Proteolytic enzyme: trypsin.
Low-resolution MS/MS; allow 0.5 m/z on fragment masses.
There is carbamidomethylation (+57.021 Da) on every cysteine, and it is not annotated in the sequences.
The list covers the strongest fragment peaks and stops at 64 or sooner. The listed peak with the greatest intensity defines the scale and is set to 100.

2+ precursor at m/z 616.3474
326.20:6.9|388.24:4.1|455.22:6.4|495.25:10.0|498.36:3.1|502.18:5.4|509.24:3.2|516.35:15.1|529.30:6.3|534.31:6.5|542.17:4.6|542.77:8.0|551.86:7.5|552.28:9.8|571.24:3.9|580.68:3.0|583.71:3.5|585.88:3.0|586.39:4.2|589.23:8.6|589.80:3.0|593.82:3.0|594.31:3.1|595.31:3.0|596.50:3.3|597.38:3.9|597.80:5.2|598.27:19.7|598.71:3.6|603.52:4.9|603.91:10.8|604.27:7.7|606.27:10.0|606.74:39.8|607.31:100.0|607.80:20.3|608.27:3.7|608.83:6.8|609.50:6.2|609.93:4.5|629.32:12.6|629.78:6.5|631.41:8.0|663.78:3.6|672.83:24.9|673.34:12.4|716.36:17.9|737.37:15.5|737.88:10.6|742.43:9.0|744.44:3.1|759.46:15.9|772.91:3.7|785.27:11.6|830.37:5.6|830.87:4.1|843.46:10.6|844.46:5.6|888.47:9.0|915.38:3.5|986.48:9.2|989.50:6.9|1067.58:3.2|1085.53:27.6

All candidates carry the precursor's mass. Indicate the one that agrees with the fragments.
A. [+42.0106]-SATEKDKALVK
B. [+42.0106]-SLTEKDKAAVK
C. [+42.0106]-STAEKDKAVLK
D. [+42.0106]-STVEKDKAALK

Selected: B, [+42.0106]-SLTEKDKAAVK. Matching the b and y ions to the spectrum gives 5 for A, 13 for B, 3 for C and 3 for D.

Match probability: 99%
Fragment assignments: b3-H2O at 326.20, y4 at 388.24, b4-H2O at 455.22, y9 2+ at 495.25, y5-H2O at 498.36, y5 at 516.35, y10 2+ at 552.28, parent-H2O 2+ at 607.31, y6 at 631.41, b6 at 716.36, y7-NH3 at 742.43, y7 at 759.46, b7 at 844.46, y8 at 888.47, b8 at 915.38, b9 at 986.48, y9 at 989.50, b10-H2O at 1067.58, b10 at 1085.53